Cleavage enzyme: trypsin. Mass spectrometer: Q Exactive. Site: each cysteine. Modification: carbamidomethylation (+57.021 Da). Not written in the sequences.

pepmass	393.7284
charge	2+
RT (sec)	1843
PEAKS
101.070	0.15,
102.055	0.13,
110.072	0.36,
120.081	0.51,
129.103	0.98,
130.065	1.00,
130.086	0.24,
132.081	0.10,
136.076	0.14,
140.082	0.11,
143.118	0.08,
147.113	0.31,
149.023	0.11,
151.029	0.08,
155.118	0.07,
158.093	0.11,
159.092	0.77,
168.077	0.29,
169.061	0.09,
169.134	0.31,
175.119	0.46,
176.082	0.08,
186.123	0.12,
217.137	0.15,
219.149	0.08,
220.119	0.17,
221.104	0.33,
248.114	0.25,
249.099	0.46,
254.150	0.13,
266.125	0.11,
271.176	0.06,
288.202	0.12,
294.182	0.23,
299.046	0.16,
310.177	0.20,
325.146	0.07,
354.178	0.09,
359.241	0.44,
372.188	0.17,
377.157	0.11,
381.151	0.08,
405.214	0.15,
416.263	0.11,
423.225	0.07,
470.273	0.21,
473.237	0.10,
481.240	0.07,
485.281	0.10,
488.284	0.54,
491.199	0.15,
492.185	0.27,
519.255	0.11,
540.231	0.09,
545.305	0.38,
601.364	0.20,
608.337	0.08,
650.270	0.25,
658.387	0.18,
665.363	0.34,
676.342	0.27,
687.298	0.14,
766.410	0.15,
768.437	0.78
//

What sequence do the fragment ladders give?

With m/z 393.7284 and charge 2+, the precursor has a neutral mass of 785.442 Da.

We read the y series from the C-terminus, starting from water plus a proton (19.018):
y1 175.119: +156.101 = R
y2 288.202: +113.083 = L/I
y3 359.241: +71.039 = A
y4 488.284: +129.043 = E
y5 601.364: +113.080 = L/I
y6 658.387: +57.023 = G
Last y -> MH+ (whole peptide): 128.06 = Q

With a calculated mass of 785.440 Da, QGIEALR is the matched peptide. The steps do not tell L from I, so the letters chosen there are not shown by the ladders.

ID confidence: 0.99
Fragment annotation: a1 101.070 | Imm-E 102.055 | a2 158.093 | b2-H2O 168.077 | b2-NH3 169.061 | y1 175.119 | a3 271.176 | y2 288.202 | y3 359.241 | y4-H2O 470.273 | b5-H2O 481.240 | y4 488.284 | y5 601.364 | y6 658.387